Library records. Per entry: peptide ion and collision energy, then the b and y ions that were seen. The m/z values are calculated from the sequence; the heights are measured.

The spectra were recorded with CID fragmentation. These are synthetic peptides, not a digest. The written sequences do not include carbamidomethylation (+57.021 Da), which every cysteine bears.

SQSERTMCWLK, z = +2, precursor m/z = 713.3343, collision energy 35
<peaks>
216.098 4 b2
260.197 12 y2
303.130 3 b3
369.177 2 y5^2
410.685 2 b7^2
432.173 2 b4
446.276 16 y3
490.700 3 b8^2
497.752 11 y7^2
562.273 4 y8^2
583.740 14 b9^2
588.274 11 b5
606.307 34 y4
640.282 10 b10^2
669.818 18 y10^2
689.321 11 b6
737.347 8 y5
820.362 29 b7
838.395 10 y6
980.392 52 b8
994.496 16 y7
1123.539 4 y8
1166.472 73 b9
1210.571 18 y9
1279.556 100 b10
</peaks>

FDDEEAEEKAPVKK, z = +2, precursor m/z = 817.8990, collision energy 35
<peaks>
275.208 9 y2
374.276 6 y3
378.130 2 b3
471.329 30 y4
507.172 3 b4
542.366 41 y5
564.817 2 y10^2
582.738 4 b10^2
629.338 37 y11^2
636.215 12 b5
670.461 21 y6
680.799 2 b12^2
686.851 77 y12^2
707.252 4 b6
744.846 30 b13^2
799.504 100 y7
836.294 8 b7
928.546 23 y8
965.337 11 b8
999.583 42 y9
1093.432 7 b9
1128.626 12 y10
1164.469 46 b10
1360.590 30 b12
1372.695 2 y12
1488.685 13 b13
</peaks>

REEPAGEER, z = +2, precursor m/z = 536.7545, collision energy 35
<peaks>
175.119 15 y1
281.135 41 y5^2
286.151 14 b2
304.162 84 y2
415.194 26 b3
458.704 6 y8^2
490.226 4 y4
561.263 2 y5
583.283 10 b5
640.305 7 b6
658.315 54 y6
769.348 100 b7
787.358 8 y7
898.390 24 b8
916.401 12 y8
</peaks>

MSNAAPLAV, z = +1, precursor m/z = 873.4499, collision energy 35
<peaks>
399.260 39 y4
404.160 2 b4
470.297 7 y5
475.197 25 b5
541.334 3 y6
572.250 2 b6
655.377 12 y7
685.334 41 b7
742.409 4 y8
756.371 100 b8
</peaks>

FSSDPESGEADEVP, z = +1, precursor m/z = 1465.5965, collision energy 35
<peaks>
936.358 3 b9
1007.395 4 b10
1029.437 6 y10
1122.422 3 b11
1251.465 8 b12
1350.533 100 b13
</peaks>

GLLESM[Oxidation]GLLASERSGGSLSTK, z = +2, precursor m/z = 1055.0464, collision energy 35
<peaks>
649.352 8 y7
736.384 8 y8
817.412 15 b8
848.930 31 y17^2
892.485 31 y9
913.452 8 y18^2
931.470 15 b19^2
969.994 31 y19^2
981.994 23 b20^2
1001.534 100 b10
1021.527 54 y10
1026.536 54 y20^2
1108.559 38 y11
1179.596 46 y12
1292.680 31 y13
1373.709 8 b13
1462.786 23 y15
1661.816 8 b17
1774.900 8 b18
</peaks>

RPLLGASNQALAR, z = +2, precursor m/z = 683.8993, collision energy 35
<peaks>
359.240 12 y3
405.235 12 b8^2
430.277 6 y4
469.264 31 b9^2
480.329 12 b4
504.783 38 b10^2
558.336 6 y5
561.325 12 b11^2
605.849 19 y12^2
608.388 12 b6
672.379 6 y6
695.420 6 b7
759.411 12 y7
809.463 12 b8
830.448 12 y8
887.469 38 y9
937.521 12 b9
1000.553 38 y10
1008.559 38 b10
1113.637 19 y11
1121.643 25 b11
1192.680 50 b12
1210.690 100 y12
</peaks>

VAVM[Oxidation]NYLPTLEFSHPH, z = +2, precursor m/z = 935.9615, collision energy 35
<peaks>
417.217 2 b4
477.220 2 y4
531.260 2 b5
624.289 8 y5
694.323 5 b6
727.857 2 y12^2
753.331 10 y6
801.375 10 y13^2
807.407 12 b7
809.900 2 b14^2
850.909 11 y14^2
858.427 1 b15^2
866.416 4 y7
886.427 2 y15^2
904.460 21 b8
967.463 3 y8
1064.516 100 y9
1118.591 2 b10
1177.600 32 y10
1247.634 3 b11
1340.663 7 y11
1454.706 6 y12
1601.742 2 y13
1618.793 3 b14
</peaks>

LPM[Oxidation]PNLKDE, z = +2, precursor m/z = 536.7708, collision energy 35
<peaks>
211.144 5 b2
263.087 13 y2
309.658 1 y5^2
358.180 8 b3
391.182 10 y3
405.731 11 b7^2
431.702 42 y7^2
455.232 1 b4
463.244 34 b8^2
480.229 100 y8^2
569.275 5 b5
618.309 6 y5
682.359 11 b6
715.362 63 y6
810.454 17 b7
862.398 17 y7
925.481 2 b8
959.450 2 y8
</peaks>